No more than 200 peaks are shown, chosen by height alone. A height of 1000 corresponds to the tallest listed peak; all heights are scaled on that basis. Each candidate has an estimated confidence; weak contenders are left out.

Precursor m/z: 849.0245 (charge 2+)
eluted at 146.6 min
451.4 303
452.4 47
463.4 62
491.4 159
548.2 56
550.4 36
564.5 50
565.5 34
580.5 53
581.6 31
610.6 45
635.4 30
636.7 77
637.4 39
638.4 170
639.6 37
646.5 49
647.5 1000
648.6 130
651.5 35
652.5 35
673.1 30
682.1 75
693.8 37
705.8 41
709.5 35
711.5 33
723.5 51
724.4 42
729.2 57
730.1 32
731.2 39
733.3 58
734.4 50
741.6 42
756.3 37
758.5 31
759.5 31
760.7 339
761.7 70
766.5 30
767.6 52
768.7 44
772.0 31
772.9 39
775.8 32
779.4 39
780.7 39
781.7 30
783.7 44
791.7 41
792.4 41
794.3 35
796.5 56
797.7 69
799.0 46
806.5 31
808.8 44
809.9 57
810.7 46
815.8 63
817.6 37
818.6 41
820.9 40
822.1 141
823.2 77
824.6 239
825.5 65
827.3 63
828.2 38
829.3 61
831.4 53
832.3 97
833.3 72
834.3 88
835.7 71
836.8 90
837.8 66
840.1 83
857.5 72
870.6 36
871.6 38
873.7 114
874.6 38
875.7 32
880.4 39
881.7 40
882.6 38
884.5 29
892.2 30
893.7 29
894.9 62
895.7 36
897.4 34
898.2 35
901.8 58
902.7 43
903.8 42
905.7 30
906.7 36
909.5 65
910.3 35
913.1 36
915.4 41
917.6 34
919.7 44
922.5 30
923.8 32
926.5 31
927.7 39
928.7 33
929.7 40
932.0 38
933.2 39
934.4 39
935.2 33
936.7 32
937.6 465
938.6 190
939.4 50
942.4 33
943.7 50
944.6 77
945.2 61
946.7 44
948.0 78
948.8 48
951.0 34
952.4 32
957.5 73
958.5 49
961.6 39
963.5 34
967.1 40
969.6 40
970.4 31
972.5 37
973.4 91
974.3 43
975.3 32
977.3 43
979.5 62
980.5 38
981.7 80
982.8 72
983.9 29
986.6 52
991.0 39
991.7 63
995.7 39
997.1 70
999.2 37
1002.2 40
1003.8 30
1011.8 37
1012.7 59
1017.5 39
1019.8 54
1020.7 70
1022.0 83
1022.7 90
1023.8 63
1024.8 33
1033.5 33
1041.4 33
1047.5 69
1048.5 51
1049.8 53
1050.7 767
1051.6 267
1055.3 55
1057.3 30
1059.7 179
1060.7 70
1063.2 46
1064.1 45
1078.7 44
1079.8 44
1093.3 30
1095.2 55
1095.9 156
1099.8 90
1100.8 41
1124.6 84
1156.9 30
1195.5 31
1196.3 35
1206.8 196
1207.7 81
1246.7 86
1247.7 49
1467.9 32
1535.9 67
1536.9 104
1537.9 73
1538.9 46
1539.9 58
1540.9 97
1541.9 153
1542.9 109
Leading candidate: [TMTpro]-WFWLLPVK[TMTpro]
Match confidence: confident
Modifications: a TMTpro tag on the N-terminus and a TMTpro tag on K8
Calculated mass: 1696.0362 Da
Precursor mass error: -1.0 ppm
Intensity explained: 39%
Cleavages seen: 7 of 7
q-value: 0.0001
From protein: HEAT repeat-containing protein 1 (HEATR1, Q9H583)
Organism: Homo sapiens
Observed mass: 1696.034 Da
Residues whose order the peaks leave open: none
Assigned peaks: 451.4 y1+, 550.4 y2+, 647.5 y3+, 760.7 y4+, 873.7 y5+, 1059.7 y6+, 1206.8 y7+, 491.4 b1+, 638.4 b2+, 824.6 b3+, 937.6 b4+, 1050.7 b5+, 1246.7 b7+, 806.5 b3-H2O+, 463.4 a1+, 796.5 a3+, 1022.7 a5+, 840.1 prec-H2O++, 452.4 y1+ isotope, 639.6 b2+ isotope, 648.6 y3+ isotope, 761.7 y4+ isotope, 825.5 b3+ isotope, 874.6 y5+ isotope, 938.6 b4+ isotope, 1051.6 b5+ isotope, 1060.7 y6+ isotope, 1207.7 y7+ isotope, 1247.7 b7+ isotope

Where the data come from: This sample is of Homo sapiens origin. Proteolysis: trypsin. Tandem mass spectra were obtained on Orbitrap Fusion Lumos by means of CID fragmentation. Expect fragment mass errors of up to 0.5 m/z.